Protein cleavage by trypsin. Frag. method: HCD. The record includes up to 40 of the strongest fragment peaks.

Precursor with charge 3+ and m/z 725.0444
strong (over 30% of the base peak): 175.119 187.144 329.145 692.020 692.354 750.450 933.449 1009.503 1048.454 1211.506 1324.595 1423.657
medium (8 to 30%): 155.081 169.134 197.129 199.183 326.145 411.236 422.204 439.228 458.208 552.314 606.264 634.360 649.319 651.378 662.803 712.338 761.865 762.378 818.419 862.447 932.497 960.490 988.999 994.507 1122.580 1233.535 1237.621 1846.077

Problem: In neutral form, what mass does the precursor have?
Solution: 2172.111 Da, where the mass equals 3 times (m/z − 1.00728).

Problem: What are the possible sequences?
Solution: VPGGNILVVLYDEEKEQDR
Certainty: very high

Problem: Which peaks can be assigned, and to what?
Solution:
175.12 y1+ +R
1048.45 y8+
1211.51 y9+ +Y
606.26 y9++
1324.60 y10+ +L
662.80 y10++
1423.66 y11+ +V
712.34 y11++
761.87 y12++ +V
818.42 y13++ +L
960.49 y16++ +GNI
989.00 y17++ +G
692.02 y18+++ +P
197.13 b2+ +VP
651.38 b7+
750.45 b8+ +V
458.21 y7-H2O++
634.36 b7-NH3+
169.13 a2+
155.08 internal-PG
326.15 internal-PGGN
439.23 internal-PGGNI
552.31 internal-PGGNIL
692.35 y18+++ iso1
Probably co-isolated: VNDIFNVEEIMK/2 at m/z 725.87, with b3+ 329.15, y5+ 649.32, y8+ 1009.50, y9+ 1122.58